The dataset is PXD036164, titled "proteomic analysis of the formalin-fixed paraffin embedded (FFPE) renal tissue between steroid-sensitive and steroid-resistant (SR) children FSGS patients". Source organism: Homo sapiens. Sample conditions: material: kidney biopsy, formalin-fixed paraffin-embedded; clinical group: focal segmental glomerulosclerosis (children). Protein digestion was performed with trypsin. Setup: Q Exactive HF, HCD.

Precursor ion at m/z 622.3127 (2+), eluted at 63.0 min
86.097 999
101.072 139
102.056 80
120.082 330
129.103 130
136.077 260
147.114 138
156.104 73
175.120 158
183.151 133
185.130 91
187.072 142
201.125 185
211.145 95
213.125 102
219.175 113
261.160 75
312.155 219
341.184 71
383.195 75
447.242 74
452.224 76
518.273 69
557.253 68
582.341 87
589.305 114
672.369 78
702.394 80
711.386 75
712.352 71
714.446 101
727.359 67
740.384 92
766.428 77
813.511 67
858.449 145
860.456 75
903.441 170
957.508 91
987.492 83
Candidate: (fo)-ALQYAFFAER
Assignment confidence: doubtful
Assignments: 175.120 [y1 +R], 740.384 [y6], 903.441 [y7 +Y], 452.224 [y7²⁺], 213.125 [b2 +(fo)-AL], 341.184 [b3 +Q], 185.130 [a2], 86.097 [imm. L/I], 101.072 [imm. Q], 102.056 [imm. E], 120.082 [imm. F], 136.077 [imm. Y]